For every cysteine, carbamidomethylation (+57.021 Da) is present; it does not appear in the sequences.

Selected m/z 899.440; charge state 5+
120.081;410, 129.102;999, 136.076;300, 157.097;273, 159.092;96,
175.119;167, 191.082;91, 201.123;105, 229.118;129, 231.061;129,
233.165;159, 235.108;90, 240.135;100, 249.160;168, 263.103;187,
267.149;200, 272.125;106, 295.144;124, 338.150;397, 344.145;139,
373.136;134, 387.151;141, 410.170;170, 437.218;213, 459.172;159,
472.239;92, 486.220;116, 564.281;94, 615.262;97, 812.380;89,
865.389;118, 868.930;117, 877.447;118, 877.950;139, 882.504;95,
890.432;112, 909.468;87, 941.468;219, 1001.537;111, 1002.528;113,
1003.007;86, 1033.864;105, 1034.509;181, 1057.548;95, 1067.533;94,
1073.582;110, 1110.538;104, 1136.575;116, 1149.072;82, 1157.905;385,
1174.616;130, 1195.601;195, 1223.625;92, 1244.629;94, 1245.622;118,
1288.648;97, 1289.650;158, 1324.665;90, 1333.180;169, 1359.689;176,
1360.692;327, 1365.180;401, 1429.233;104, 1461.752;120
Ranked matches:
* GVDDLDFFIGDEAIEKPTYATKWPIRHGIVEDWDLM(ox)ER, probable
Molecular formula: C204H302N50O63S; Share of listed intensity explained: 62%; Measured neutral mass: 4492.164 Da; Order not fixed by the main ion series: G1-V2, L5-D6, G10-E12, I14-E15, P17-A20, T21-K22, P24-D32, W33-D34, L35-E37
Assignments:
immonium F: 120.081
a2: 129.102
immonium Y: 136.076
b2: 157.097
immonium W: 159.092
y1: 175.119
DL-CO internal: 201.123
DL internal: 229.118
DD internal: 231.061
YA internal: 235.108
DF internal: 263.103
FF-CO internal: 267.149
b3: 272.125
FF internal: 295.144
DDL internal: 344.145
GDEA internal: 373.136
b4: 387.151
DFF internal: 410.170
DDLD internal: 459.172
y4: 564.281
b6: 615.262
y6: 865.389
y15-CH4SO^2+: 909.468
y15^2+: 941.468
y25^3+: 1033.864
y16^2+: 1034.509
y26^3+: 1057.548
y18^2+: 1149.072
y29^3+: 1157.905
y30^3+: 1195.601
y31^3+: 1244.629
y22-CH4SO^2+: 1333.180
y22^2+: 1365.180
y23^2+: 1429.233

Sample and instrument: The sample originates from Homo sapiens. Experimental condition: clinical group: histologically normal; time: adult; material: natural killer cells; extract: basic reversed-phase peptide fractionation; method: basic reversed-phase fractionation, LTQ Orbitrap Elite; fraction: 16. Enzyme used for proteolysis: trypsin. Precursors were fragmented using HCD.